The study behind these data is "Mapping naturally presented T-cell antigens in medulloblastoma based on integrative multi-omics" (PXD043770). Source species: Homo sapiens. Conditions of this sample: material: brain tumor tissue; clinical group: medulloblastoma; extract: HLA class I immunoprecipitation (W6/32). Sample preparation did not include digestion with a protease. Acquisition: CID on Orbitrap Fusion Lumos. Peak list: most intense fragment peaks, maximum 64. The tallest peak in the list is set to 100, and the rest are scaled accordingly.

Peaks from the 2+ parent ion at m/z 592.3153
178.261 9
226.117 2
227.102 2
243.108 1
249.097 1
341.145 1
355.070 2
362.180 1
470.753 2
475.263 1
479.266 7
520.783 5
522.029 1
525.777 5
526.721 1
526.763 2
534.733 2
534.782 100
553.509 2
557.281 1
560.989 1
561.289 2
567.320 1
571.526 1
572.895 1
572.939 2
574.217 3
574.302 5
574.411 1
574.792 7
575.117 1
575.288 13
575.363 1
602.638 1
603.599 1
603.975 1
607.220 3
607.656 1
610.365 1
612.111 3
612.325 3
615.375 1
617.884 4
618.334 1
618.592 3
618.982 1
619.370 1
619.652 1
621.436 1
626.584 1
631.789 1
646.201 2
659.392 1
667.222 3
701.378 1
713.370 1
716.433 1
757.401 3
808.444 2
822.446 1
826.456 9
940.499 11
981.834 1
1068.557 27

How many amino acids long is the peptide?
Peptide length = 10 residues.

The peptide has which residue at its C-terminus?
P, proline.

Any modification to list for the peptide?
Yes, it carries cyclisation to pyroglutamate on the N-terminus.

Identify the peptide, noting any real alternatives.
[Gln->pyro-Glu]-QHLLHTLNQP (very strong, 99%)

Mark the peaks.
226.117 y2-H2O | 227.102 y2-NH3 | 243.108 int. NQ | 249.097 b2 | 341.145 y3-NH3 | 362.180 b3 | 470.753 b8^2 | 475.263 b4 | 525.777 b9-H2O^2 | 534.782 b9^2 | 612.325 b5 | 713.370 b6 | 808.444 b7-H2O | 822.446 y7 | 826.456 b7 | 940.499 b8 | 1068.557 b9

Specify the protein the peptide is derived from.
Alpha-1-antiproteinase (SERPINA1, P34955, Bos taurus), residues 119 to 128.